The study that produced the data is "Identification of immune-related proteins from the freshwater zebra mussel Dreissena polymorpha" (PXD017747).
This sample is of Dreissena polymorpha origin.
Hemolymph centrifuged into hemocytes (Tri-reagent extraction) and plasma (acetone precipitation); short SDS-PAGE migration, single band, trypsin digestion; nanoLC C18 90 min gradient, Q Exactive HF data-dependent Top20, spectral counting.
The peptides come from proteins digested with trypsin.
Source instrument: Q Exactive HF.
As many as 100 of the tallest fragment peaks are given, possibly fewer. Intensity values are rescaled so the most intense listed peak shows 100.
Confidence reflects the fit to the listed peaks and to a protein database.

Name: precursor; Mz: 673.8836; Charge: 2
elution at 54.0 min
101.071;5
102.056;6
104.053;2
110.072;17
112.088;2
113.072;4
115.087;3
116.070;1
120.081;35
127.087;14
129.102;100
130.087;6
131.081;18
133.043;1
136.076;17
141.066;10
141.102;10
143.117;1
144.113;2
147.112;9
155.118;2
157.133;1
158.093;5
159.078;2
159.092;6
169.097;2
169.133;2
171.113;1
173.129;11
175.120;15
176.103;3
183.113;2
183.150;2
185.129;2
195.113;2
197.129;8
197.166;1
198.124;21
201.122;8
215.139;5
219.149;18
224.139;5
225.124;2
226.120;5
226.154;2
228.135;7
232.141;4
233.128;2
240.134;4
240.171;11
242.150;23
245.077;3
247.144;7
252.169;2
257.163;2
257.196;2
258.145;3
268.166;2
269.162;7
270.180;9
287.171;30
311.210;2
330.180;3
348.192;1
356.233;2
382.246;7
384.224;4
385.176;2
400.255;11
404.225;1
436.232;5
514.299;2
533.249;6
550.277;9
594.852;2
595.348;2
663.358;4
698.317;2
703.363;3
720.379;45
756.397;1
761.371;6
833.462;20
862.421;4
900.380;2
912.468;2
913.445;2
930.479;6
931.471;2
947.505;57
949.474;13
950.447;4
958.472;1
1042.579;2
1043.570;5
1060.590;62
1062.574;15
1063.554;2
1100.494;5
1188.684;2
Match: [+57.0215]-TKINIGINGFGR
Estimated confidence: likely, 80%
Lower-ranked matches: TK[+57.0215]INIGINGFGR - unlikely, 5%
From protein: Glyceraldehyde-3-phosphate dehydrogenase (DPMN_123012, A0A9D4GTI0); Residues: 2-13; Organism: Dreissena polymorpha; Neutral mass: 1345.753 Da
Peak annotations under the best match: immonium R-NH3 = 112.088; immonium F = 120.081; a1 = 131.081; int(IG-CO) = 143.117; y1-NH3 = 158.093; b1 = 159.078; int(IG) = 171.113; y1 = 175.120; int(IN) = 228.135; y2 = 232.141; b2-H2O = 269.162; b2 = 287.171; b3-H2O = 382.246; b3 = 400.255; y4 = 436.232; b4 = 514.299; y5-NH3 = 533.249; y5 = 550.277; y11++ = 594.852; y11++ isotope = 595.348; y6 = 663.358; y7 = 720.379; y8 = 833.462; y9-NH3 = 930.479; y9 = 947.505; y10-NH3 = 1043.570; y10 = 1060.590; y11 = 1188.684